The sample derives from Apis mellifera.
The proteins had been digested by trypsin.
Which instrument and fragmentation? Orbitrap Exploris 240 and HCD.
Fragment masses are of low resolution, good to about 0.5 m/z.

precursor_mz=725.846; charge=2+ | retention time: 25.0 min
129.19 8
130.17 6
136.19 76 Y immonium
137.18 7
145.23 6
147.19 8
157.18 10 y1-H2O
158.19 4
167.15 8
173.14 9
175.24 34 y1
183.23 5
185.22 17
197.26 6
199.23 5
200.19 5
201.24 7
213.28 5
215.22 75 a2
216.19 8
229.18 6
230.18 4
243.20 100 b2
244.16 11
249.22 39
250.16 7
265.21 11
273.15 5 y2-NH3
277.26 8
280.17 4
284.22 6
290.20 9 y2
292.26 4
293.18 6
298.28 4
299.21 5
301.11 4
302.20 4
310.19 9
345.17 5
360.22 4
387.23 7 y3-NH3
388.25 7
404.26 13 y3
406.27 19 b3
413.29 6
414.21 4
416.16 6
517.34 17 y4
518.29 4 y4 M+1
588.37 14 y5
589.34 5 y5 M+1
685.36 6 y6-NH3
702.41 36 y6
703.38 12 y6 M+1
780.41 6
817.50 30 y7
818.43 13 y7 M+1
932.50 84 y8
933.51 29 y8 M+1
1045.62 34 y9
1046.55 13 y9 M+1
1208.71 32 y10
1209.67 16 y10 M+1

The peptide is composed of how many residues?
Its length is 12 residues.

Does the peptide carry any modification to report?
The answer is no.

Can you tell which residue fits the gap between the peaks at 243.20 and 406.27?
Gap: 163.07 | Match: tyrosine (Y) | Residue mass: 163.06

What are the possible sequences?
* LEYIDDNALNDR 99%